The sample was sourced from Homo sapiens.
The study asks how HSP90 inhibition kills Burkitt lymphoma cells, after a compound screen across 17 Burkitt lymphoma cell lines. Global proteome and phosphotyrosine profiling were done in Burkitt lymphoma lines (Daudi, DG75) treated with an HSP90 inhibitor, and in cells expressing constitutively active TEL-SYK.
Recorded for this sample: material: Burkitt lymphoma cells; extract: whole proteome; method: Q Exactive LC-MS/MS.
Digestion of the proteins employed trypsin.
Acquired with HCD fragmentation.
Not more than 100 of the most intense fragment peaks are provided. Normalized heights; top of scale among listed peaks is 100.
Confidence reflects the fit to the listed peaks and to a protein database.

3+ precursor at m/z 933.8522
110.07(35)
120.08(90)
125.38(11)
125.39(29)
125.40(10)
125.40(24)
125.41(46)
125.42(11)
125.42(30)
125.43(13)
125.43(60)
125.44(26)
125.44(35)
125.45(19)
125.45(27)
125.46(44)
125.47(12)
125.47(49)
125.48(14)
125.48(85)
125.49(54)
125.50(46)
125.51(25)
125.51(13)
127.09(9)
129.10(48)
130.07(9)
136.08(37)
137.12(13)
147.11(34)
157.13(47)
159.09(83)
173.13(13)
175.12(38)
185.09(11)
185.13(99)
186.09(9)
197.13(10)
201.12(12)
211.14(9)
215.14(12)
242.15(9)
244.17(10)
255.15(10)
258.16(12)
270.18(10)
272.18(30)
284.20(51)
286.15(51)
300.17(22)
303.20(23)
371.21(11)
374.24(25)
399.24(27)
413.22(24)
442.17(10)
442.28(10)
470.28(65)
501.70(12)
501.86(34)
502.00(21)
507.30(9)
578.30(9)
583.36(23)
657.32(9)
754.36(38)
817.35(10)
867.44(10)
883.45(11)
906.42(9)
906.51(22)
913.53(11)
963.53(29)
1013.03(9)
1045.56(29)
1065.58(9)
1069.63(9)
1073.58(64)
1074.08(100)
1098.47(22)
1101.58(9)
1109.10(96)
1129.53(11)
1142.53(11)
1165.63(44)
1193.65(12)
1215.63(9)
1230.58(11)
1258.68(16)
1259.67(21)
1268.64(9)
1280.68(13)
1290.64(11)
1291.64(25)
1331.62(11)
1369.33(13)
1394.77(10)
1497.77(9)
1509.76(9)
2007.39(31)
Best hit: AIVWLAGYNATTQEIVRPSELLAGVK (confidence 0.99)
Calculated mass: 2798.5331 Da | Intensity explained: 39% | Bonds covered: 13 of 25 | Protein: Nck-associated protein 1-like (NCKAP1L, P55160) | Residues: 720-745 | Organism: Homo sapiens | Observed mass: 2798.535 Da | Residues whose order the peaks leave open: A1-I2, G7-Y8, A10-V16, P18-L21, G24-V25
Annotated peaks: 1074.08 -> y20++ M+1 | 185.13 -> b2+ | 1109.10 -> y21++ | 159.09 -> imm W | 470.28 -> b4+ | 1073.58 -> y20++ | 284.20 -> b3+ | 129.10 -> y1-H2O+ | 157.13 -> a2+ | 1165.63 -> y22++ | 136.08 -> imm Y | 147.11 -> y1+ | 963.53 -> y18++ | 399.24 -> IVW internal | 374.24 -> y4+ | 583.36 -> b5+ | 303.20 -> y3+ | 906.51 -> y17++ | 1258.68 -> y23++ | 913.53 -> y9+ | 371.21 -> WLA internal | 442.28 -> a4+ | 244.17 -> y5++ | 242.15 -> LAG internal | 1069.63 -> y10+